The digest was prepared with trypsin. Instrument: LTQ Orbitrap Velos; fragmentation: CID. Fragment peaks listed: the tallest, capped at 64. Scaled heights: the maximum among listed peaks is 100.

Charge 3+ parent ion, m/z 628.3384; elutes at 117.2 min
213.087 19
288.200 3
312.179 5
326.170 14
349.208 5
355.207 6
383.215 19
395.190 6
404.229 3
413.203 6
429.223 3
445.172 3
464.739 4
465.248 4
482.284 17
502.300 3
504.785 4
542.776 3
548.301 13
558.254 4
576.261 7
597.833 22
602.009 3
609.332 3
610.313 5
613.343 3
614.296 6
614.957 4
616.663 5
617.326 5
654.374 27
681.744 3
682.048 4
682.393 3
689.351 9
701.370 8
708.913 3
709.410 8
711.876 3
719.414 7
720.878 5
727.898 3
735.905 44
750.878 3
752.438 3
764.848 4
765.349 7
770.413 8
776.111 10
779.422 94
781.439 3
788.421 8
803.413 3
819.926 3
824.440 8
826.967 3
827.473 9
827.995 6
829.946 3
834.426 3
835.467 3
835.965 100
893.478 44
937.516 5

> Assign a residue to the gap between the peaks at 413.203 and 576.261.
Gap of 163.058 observed, consistent with residue mass 163.063 for tyrosine (Y).

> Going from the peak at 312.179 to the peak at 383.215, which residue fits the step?
Between the peaks lies a gap of 71.036, matching alanine (A), for which the residue mass is 71.037.

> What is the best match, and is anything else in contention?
{"PDISYIVSALDNLVAHR": "confident"}

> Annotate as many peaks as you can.
312.179 (y2) | 383.215 (y3) | 482.284 (y4) | 709.410 (y6) | 355.207 (y6^2) | 824.440 (y7) | 937.516 (y8) | 504.785 (y9^2) | 548.301 (y10^2) | 597.833 (y11^2) | 654.374 (y12^2) | 735.905 (y13^2) | 779.422 (y14^2) | 835.965 (y15^2) | 893.478 (y16^2) | 213.087 (b2) | 326.170 (b3) | 413.203 (b4) | 576.261 (b5) | 689.351 (b6) | 788.421 (b7) | 826.967 (y15-H2O^2) | 395.190 (b4-H2O) | 558.254 (b5-H2O) | 770.413 (b7-H2O)

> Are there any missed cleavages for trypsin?
No missed sites.

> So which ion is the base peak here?
The ion y15^2 gives the peak at m/z 835.965; it corresponds to the last 15 residues (ISYIVSALDNLVAHR), charge 2+.

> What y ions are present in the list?
y2, y3, y4, y6, y7, y8, y9, y10, y11, y12, y13, y14, y15 and y16.